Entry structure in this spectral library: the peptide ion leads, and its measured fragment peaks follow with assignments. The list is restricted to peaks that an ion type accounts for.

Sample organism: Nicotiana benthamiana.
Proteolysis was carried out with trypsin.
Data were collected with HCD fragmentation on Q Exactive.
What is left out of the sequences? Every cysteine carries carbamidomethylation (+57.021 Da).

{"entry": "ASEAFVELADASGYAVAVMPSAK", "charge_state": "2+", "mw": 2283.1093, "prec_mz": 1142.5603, "msms": [[402.233, 100, "y4+"], [533.273, 65, "y5+"], [1437.702, 50, "y15+"], [1366.664, 45, "y14+"], [1679.826, 38, "y17+"], [1180.599, 37, "y12+"], [703.379, 35, "y7+"], [1093.567, 30, "y11+"], [1251.638, 27, "y13+"], [1550.784, 27, "y16+"], [632.342, 25, "y6+"], [359.154, 19, "b4+"], [506.221, 19, "b5+"], [288.118, 17, "b3+"], [605.292, 16, "b6+"], [802.447, 15, "y8+"], [734.333, 15, "b7+"], [1778.892, 14, "y18+"], [873.486, 14, "y9+"], [488.209, 13, "b5-H2O+"], [829.406, 10, "b8-H2O+"], [478.229, 10, "a5+"], [847.422, 10, "b8+"], [270.107, 10, "b3-H2O+"], [1036.541, 9, "y10+"], [918.456, 9, "b9+"], [447.223, 7, "internal EAFV"], [384.224, 7, "y4-H2O+"], [1033.476, 7, "b10+"], [218.149, 7, "y2+"], [515.264, 6, "y5-H2O+"], [435.186, 6, "internal SEAF"], [219.112, 6, "internal AF"], [1104.524, 5, "b11+"], [318.180, 5, "internal AFV"]]}
Assignment confidence: very strong

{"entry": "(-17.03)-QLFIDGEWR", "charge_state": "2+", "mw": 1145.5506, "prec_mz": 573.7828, "msms": [[662.286, 100, "y5+"], [197.128, 63, "a2+"], [547.263, 59, "y4+"], [175.119, 45, "y1+"], [159.091, 31, "immonium W"], [361.198, 31, "y2+"], [775.379, 26, "y6+"], [372.192, 21, "b3+"], [225.124, 11, "b2+"]]}
Assignment confidence: very strong

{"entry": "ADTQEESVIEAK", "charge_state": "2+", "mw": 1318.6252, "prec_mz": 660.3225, "msms": [[904.460, 100, "y8+"], [775.419, 53, "y7+"], [646.378, 40, "y6+"], [460.277, 40, "y4+"], [230.113, 38, "internal TQ"], [218.150, 36, "y2+"], [187.071, 27, "b2+"], [347.191, 26, "y3+"], [329.182, 23, "y3-H2O+"], [1015.488, 20, "y9-NH3+"], [212.102, 16, "internal TQ-H2O"], [159.076, 16, "a2+"], [270.109, 15, "b3-H2O+"], [507.760, 14, "y9-H2O++"], [886.448, 12, "y8-H2O+"], [559.347, 12, "y5+"], [288.119, 12, "b3+"], [1133.566, 11, "y10+"], [398.167, 9, "b4-H2O+"], [199.071, 9, "internal DT-H2O"], [558.280, 9, "y10-H2O++"], [217.082, 9, "internal DT"], [201.123, 9, "y2-NH3+"], [545.218, 8, "b5+"], [258.109, 8, "internal QE"], [956.419, 8, "b9-NH3+"], [200.139, 7, "y2-H2O+"], [243.133, 7, "internal IE"], [615.795, 7, "y11-H2O++"], [567.284, 7, "y10++"], [359.155, 6, "internal TQE"], [488.197, 5, "internal TQEE"]]}
Assignment confidence: very strong

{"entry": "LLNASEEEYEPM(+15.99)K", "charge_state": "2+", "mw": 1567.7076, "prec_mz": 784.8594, "msms": [[199.180, 100, "a2+"], [391.201, 69, "y3+"], [227.175, 63, "b2+"], [1157.466, 38, "y9+"], [1342.561, 35, "y11+"], [1278.545, 23, "y11-CH4SO+"], [1228.508, 23, "y10+"], [1070.432, 22, "y8+"], [341.217, 21, "b3+"], [683.310, 20, "y5+"], [186.087, 19, "internal NA"], [812.355, 16, "y6+"], [327.203, 16, "y3-CH4SO+"], [158.092, 16, "internal NA-CO"], [941.400, 15, "y7+"], [245.095, 10, "internal PM(+15.99)"], [1164.507, 10, "y10-CH4SO+"], [412.255, 9, "b4+"], [228.134, 9, "internal LN"], [1006.435, 8, "y8-CH4SO+"], [748.353, 7, "y6-CH4SO+"], [502.228, 7, "y4-H2O+"], [877.391, 7, "y7-CH4SO+"], [520.247, 7, "y4+"]]}
Assignment confidence: very strong